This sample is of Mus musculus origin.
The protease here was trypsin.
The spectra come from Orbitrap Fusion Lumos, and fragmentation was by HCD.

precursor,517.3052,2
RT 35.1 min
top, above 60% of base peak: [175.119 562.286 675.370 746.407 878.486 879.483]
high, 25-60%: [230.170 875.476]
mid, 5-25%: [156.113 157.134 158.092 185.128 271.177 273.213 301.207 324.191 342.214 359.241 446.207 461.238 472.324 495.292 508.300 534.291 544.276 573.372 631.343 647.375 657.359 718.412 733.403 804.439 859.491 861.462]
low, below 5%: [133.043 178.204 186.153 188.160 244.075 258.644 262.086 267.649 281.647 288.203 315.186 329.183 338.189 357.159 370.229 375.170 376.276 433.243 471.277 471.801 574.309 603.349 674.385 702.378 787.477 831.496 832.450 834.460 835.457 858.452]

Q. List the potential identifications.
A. [+229.1629]-AC[+57.0215]TIAIR
How sure: 0.99

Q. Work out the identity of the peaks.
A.
ion	m/z
y1	175.119
y2	288.203
y3	359.241
y4	472.324
y5	573.372
y6	733.403
b1	301.207
b2	461.238
b3	562.286
b4	675.370
b5	746.407
b6	859.491
y1-NH3	158.092
y2-NH3	271.177
y3-NH3	342.214
b3-H2O	544.276
b4-H2O	657.359
a1	273.213
a2	433.243
a3	534.291
a4	647.375
a5	718.412
a6	831.496
parent-H2O²⁺	508.300
internal IA-CO	157.134
internal IA	185.128
internal C[+57.0215]T-H2O	244.075
internal C[+57.0215]T	262.086
internal C[+57.0215]TI-H2O	357.159
internal C[+57.0215]TI	375.170
internal C[+57.0215]TIA	446.207
immonium C(cam)	133.043
intact tag	230.170

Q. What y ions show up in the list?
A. y1, y2, y3, y4, y5 and y6.

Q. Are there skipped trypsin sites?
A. None were missed.

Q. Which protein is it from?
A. Peroxisomal acyl-coenzyme A oxidase 1 (Acox1, Q9R0H0), residues 296 to 302 (shared; other genes: 2).

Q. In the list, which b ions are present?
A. b1, b2, b3, b4, b5 and b6.